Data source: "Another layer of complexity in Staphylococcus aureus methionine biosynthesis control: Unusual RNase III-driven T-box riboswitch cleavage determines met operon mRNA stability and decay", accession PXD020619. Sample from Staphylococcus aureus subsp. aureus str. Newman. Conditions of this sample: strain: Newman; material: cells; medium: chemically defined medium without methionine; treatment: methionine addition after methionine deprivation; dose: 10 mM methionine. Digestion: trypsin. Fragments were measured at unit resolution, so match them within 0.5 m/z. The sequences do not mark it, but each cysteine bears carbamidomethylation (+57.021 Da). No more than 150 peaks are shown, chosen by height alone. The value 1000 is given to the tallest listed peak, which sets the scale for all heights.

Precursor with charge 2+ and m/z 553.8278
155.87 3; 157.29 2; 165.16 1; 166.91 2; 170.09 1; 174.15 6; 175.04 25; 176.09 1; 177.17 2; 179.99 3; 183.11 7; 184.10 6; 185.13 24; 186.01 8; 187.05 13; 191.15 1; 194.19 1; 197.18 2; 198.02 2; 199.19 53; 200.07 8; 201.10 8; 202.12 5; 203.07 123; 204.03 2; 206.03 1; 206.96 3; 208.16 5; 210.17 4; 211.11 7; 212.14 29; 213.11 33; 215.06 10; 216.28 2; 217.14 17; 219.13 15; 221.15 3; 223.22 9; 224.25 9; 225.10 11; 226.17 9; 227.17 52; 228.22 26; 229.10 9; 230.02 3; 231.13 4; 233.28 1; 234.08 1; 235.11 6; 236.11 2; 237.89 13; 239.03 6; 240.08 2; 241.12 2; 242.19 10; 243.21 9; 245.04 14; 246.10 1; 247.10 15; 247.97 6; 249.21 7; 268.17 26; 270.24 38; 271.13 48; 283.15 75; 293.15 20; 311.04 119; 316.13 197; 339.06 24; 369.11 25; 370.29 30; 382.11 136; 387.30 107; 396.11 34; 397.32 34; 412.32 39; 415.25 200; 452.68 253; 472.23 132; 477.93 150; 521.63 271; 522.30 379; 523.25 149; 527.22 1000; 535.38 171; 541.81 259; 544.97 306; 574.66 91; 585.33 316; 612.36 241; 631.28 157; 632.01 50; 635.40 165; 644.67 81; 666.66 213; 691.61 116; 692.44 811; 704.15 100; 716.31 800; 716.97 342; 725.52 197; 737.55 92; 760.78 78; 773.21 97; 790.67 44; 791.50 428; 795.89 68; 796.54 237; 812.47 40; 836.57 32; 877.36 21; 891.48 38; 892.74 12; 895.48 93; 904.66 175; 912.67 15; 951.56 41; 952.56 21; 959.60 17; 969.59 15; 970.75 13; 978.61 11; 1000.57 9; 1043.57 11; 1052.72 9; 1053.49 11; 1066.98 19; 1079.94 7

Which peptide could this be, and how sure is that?
AMIVGIPNVGK(+8.01) 99%

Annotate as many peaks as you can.
212.14 = y2; 522.30 = y5; 635.40 = y6; 692.44 = y7; 791.50 = y8; 904.66 = y9; 203.07 = b2; 316.13 = b3; 415.25 = b4; 472.23 = b5; 585.33 = b6; 796.54 = b8; 895.48 = b9; 952.56 = b10; 293.15 = y3-H2O; 185.13 = b2-H2O; 175.04 = a2; 387.30 = a4; 544.97 = precursor-H2O^2; 523.25 = y5 13C

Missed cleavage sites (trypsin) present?
No.